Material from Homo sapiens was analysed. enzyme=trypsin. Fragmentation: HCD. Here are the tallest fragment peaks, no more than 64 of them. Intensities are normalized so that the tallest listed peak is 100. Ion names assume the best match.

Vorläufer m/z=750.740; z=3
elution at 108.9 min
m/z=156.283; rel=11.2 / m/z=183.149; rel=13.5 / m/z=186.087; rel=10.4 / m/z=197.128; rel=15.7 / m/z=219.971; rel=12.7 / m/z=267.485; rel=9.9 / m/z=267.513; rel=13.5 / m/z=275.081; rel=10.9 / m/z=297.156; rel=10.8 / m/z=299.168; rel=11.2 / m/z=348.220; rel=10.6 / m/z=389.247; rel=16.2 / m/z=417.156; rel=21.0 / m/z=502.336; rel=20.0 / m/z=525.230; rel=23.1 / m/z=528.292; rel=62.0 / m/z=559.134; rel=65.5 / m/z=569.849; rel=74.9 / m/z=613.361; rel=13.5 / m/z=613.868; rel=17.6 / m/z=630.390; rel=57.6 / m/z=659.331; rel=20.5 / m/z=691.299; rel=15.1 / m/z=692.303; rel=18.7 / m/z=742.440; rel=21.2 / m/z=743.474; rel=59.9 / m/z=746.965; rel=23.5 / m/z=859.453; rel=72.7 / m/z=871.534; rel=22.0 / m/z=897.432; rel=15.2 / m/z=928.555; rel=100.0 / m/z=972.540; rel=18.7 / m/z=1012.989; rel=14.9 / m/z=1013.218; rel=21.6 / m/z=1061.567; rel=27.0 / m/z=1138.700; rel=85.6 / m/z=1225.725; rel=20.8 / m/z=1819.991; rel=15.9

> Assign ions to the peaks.
389.247: y3, 502.336: y4, 630.390: y5, 743.474: y6, 871.534: y7, 928.555: y8, 1138.700: y10, 569.849: y10^2, 1225.725: y11, 613.361: y11^2, 525.230: b5, 897.432: b9, 1061.567: y20-17^2, 197.128: a2, 186.087: GQ internal, 613.868: y11^2+i

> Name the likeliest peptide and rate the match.
[-17.0265]-QLENGTTLGQSPLGQIQLTIR
Confidence: 0.99